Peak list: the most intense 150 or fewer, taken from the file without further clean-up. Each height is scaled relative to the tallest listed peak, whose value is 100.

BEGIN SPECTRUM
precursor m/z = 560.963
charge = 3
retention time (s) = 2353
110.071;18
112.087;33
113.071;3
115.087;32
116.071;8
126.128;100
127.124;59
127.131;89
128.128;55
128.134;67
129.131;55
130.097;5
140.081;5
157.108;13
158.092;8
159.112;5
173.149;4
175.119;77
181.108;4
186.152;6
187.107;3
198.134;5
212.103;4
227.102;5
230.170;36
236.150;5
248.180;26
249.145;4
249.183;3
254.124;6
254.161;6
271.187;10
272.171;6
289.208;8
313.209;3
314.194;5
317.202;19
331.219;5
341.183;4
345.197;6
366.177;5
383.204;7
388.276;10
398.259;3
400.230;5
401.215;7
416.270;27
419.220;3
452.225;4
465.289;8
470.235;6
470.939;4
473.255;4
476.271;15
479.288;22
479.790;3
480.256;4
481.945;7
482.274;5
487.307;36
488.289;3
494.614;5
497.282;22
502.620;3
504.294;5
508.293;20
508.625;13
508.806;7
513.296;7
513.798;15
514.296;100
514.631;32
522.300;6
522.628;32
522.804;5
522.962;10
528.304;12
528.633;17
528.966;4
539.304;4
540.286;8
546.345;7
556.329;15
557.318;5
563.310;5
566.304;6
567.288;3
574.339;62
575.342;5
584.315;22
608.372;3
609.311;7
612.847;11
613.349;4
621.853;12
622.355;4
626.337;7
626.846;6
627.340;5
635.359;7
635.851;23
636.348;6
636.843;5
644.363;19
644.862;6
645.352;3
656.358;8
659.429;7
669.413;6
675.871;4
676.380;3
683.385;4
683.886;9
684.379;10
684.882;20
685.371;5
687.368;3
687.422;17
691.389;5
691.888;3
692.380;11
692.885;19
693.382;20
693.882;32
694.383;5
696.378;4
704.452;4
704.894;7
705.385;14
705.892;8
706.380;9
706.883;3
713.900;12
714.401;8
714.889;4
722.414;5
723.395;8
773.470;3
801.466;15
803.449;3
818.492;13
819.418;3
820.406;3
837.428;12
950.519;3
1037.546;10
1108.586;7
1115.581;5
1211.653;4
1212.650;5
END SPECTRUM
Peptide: [+229.1629]-SVASLNRS[+79.9663]PERR (prob. 0.99)
Chemical formula: C63[13C]4H119N23[15N]O24P; Theoretical neutral mass: 1679.8671 Da; Bonds covered: 10 of 11; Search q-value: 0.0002; Observed mass: 1679.867 Da; Residues the ladder does not order: P9-E10
Peak assignments:
mz,ion
175.119,y1 +R
331.219,y2 +R
557.318,y4 +PE
317.202,b1 +[+229.1629]-S
416.270,b2 +V
487.307,b3 +A
574.339,b4 +S
687.422,b5 +L
801.466,b6 +N
479.288,b7(2+) +R
157.108,y1-H2O
158.092,y1-NH3
313.209,y2-H2O
314.194,y2-NH3
539.304,y4-H2O
540.286,y4-NH3
626.337,y5-H3PO4
584.315,y10-H3PO4(2+)
398.259,b2-H2O
556.329,b4-H2O
669.413,b5-H2O
513.798,b8-H3PO4(2+)
704.894,b11-H3PO4(2+)
289.208,a1
388.276,a2
546.345,a4
659.429,a5
773.470,a6
528.304,prec-H3PO4(3+)
383.204,int PER
112.087,immonium R-NH3
230.170,tag ion
126.128,reporter
127.124,reporter
127.131,reporter
128.128,reporter
128.134,reporter
129.131,reporter
479.790,b7(2+) 13C
575.342,b4 13C
627.340,y5-H3PO4 13C

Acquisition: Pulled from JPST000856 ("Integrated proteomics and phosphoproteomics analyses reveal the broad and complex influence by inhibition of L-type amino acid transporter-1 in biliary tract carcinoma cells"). Source species: Homo sapiens. Conditions of this sample: strain: HuCCT1; material: biliary tract cancer cells; extract: IMAC phosphopeptide enrichment. Digestion protease: trypsin. MS instrument: Q Exactive.